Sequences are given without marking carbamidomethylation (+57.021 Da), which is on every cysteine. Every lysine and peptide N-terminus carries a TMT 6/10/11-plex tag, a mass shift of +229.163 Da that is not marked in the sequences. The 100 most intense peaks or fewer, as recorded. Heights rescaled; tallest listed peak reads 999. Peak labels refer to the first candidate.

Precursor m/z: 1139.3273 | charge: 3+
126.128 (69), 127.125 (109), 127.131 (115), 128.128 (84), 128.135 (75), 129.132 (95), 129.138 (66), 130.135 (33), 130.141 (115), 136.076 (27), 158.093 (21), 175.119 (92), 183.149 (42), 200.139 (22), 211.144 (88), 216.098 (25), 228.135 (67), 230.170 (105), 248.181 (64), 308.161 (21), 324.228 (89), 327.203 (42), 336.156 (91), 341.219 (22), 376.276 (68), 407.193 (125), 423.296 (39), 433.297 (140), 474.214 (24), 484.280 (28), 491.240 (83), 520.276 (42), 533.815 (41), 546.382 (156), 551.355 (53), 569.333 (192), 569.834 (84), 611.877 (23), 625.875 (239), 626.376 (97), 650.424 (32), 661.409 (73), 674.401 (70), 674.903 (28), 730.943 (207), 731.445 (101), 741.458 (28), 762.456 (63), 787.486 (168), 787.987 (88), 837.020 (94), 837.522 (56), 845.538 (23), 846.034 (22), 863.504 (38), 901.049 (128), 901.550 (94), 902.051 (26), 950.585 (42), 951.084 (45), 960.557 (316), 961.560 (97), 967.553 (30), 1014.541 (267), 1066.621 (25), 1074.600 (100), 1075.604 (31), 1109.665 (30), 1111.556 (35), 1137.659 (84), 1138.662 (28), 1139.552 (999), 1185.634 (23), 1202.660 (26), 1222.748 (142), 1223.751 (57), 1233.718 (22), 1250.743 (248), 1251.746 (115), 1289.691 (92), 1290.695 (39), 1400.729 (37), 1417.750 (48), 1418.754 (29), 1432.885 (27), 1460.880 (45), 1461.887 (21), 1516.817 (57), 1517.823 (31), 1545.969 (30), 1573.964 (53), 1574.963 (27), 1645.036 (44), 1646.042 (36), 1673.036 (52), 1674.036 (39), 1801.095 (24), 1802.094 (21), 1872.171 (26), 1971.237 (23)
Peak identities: 376.276 -> y1 | 433.297 -> y2 | 546.382 -> y3 | 661.409 -> y4 | 762.456 -> y5 | 863.504 -> y6 | 960.557 -> y7 | 1074.600 -> y8 | 1202.660 -> y9 | 1289.691 -> y10 | 1417.750 -> y11 | 1516.817 -> y12 | 741.458 -> b4 | 967.553 -> b6 | 484.280 -> b6 2+ | 1066.621 -> b7 | 533.815 -> b7 2+ | 1137.659 -> b8 | 569.333 -> b8 2+ | 1250.743 -> b9 | 625.875 -> b9 2+ | 674.401 -> b10 2+ | 1460.880 -> b11 | 730.943 -> b11 2+ | 1573.964 -> b12 | 787.486 -> b12 2+ | 1673.036 -> b13 | 837.020 -> b13 2+ | 1801.095 -> b14 | 901.049 -> b14 2+ | 950.585 -> b15 2+ | 1185.634 -> y9-NH3 | 1400.729 -> y11-NH3 | 1233.718 -> b9-NH3 | 1109.665 -> a8 | 1222.748 -> a9 | 1432.885 -> a11 | 1545.969 -> a12 | 1645.036 -> a13 | 183.149 -> int IP-CO | 200.139 -> int LN-CO | 211.144 -> int IP | 216.098 -> int QS | 228.135 -> int LN | 324.228 -> int IPL | 327.203 -> int VQV | 341.219 -> int LVQ | 423.296 -> int PLLV | 551.355 -> int PLLVQ | 650.424 -> int PLLVQV | 230.170 -> intact tag | 126.128 -> reporter ion | 127.125 -> reporter ion | 127.131 -> reporter ion | 128.128 -> reporter ion | 128.135 -> reporter ion | 129.132 -> reporter ion | 129.138 -> reporter ion | 130.135 -> reporter ion | 130.141 -> reporter ion | 569.834 -> b8 2+ 13C | 626.376 -> b9 2+ 13C | 674.903 -> b10 2+ 13C | 731.445 -> b11 2+ 13C | 787.987 -> b12 2+ 13C | 837.522 -> b13 2+ 13C | 901.550 -> b14 2+ 13C | 902.051 -> b14 2+ 13C2 | 951.084 -> b15 2+ 13C | 961.560 -> y7 13C | 1075.604 -> y8 13C | 1138.662 -> b8 13C | 1223.751 -> a9 13C | 1251.746 -> b9 13C | 1290.695 -> y10 13C | 1418.754 -> y11 13C | 1461.887 -> b11 13C | 1517.823 -> y12 13C | 1574.963 -> b12 13C | 1646.042 -> a13 13C | 1674.036 -> b13 13C | 1802.094 -> b14 13C
ID: RLNQPEVAIPLLVQVVQSQNPTTDLGK - high
Mods: only the fixed ones | Molecular formula: C146[13C]8H261N39[15N]2O45 | Theoretical neutral mass: 3414.9604 Da | Mass error: -0.1 ppm | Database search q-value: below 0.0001

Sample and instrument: The sample was prepared from Synechococcus elongatus PCC 7942 = FACHB-805. Protease: trypsin.